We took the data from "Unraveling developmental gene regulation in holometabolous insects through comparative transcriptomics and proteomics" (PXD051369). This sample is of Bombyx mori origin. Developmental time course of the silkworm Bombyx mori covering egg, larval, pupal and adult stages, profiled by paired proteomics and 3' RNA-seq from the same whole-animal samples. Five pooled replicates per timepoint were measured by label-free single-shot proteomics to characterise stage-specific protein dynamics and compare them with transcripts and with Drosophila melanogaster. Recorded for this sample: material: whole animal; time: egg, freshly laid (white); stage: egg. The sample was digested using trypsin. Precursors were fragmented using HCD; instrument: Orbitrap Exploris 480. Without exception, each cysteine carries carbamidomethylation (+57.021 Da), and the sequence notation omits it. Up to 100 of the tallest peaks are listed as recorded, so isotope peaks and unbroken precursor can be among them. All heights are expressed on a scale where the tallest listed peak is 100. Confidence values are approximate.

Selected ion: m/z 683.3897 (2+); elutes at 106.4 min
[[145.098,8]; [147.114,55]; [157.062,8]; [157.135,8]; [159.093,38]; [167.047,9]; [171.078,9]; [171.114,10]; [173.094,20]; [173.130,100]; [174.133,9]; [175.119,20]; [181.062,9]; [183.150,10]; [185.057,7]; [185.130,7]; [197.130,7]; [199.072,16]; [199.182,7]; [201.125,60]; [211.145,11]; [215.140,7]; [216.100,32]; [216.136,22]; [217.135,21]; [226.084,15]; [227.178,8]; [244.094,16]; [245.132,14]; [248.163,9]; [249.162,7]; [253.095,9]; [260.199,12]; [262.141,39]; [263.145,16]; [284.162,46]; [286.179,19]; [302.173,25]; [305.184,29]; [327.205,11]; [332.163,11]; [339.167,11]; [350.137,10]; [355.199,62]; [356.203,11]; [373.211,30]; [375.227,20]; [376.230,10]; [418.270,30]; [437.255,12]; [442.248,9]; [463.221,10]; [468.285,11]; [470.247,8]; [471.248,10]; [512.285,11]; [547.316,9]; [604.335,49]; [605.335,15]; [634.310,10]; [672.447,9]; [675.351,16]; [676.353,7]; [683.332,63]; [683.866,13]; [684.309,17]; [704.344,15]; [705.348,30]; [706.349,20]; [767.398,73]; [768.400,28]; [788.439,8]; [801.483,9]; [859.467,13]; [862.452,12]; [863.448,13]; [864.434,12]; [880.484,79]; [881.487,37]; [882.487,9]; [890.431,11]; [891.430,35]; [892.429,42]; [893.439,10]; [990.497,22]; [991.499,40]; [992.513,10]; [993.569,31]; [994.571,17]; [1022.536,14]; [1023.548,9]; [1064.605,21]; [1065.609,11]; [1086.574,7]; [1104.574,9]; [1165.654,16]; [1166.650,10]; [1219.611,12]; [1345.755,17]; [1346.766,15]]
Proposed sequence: SITAILYGELGTK - 0.99
PTMs: none | Chemical formula: C62H104N14O20 | Cleavages seen: 11 of 12 | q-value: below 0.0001 | Neutral mass: 1364.765 Da | Residues whose order the peaks leave open: S1-I2
Assigned peaks: y1 +K = 147.11; y2 +T = 248.16; y3 +G = 305.18; y4 +L = 418.27; y5 +E = 547.32; y6 +G = 604.34; y7 +Y = 767.40; y8 +L = 880.48; y9 +I = 993.57; y10 +A = 1064.61; y11 +T = 1165.65; b2 +SI = 201.13; b3 +T = 302.17; b4 +A = 373.21; b3-H2O = 284.16; b4-H2O = 355.20; b5-H2O = 468.29; a2 = 173.13; internal TA-CO = 145.10; internal AI-CO = 157.14; internal LG = 171.11; internal TA = 173.09; internal AI = 185.13; internal IT-H2O = 197.13; internal IL-CO = 199.18; internal IT = 215.14; internal IL = 227.18; internal ITA = 286.18; internal YGE = 350.14; internal LYGE = 463.22; a2 M+1 = 174.13; b4-H2O M+1 = 356.20; y6 M+1 = 605.34; y7 M+1 = 768.40; y8 M+1 = 881.49; y8 M+2 = 882.49; y9 M+1 = 994.57; y10 M+1 = 1065.61; y11 M+1 = 1166.65